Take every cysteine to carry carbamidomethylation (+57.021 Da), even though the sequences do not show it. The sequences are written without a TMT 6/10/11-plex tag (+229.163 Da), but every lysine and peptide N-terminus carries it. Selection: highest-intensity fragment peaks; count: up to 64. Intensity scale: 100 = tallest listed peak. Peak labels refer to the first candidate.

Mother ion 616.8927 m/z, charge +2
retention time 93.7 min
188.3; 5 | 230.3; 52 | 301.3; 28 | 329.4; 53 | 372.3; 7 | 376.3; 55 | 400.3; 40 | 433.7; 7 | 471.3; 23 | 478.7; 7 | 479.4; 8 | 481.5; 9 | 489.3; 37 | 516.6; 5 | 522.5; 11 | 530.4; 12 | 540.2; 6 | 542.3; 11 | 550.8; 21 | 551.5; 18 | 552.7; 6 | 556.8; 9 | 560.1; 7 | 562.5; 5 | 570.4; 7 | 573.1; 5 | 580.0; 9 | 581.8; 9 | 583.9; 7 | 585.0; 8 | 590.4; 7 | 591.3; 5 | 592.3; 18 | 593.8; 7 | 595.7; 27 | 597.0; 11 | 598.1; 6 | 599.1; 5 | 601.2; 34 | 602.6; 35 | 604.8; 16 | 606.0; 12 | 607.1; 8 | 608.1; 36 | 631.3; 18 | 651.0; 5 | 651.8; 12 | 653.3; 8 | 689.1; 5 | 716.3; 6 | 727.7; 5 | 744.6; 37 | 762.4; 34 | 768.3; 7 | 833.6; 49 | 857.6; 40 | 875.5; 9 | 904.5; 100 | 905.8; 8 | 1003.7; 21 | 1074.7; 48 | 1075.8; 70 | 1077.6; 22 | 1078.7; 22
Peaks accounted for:
- 301.3: a1
- 329.4: b1
- 372.3: a2
- 376.3: y1
- 400.3: b2
- 471.3: b3
- 489.3: y2
- 602.6: y3
- 608.1: prec-H2O++
- 631.3: b4
- 744.6: b5
- 762.4: y4
- 833.6: y5
- 857.6: b6
- 904.5: y6
Proposed peptides:
1) VAACLLK | confident, 99%
Elemental formula: C50[13C]8H103N11[15N]2O13S
Calculated mass: 1231.7728 Da
Error: -1.6 ppm
Share of listed intensity explained: 48%
Source protein: Ras-related protein Rab-36 (PAPYR_2474, A0ABQ8UPF0)
Protein positions: 203-209
Neutral mass: 1231.771 Da
Residues the ladder does not order: none

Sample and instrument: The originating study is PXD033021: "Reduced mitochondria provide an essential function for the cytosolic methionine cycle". The sample originates from Paratrimastix pyriformis. Protein cleavage by trypsin. The mass spectrometer used was Orbitrap Fusion, with CID as the fragmentation method. Fragment tolerance: 0.5 m/z.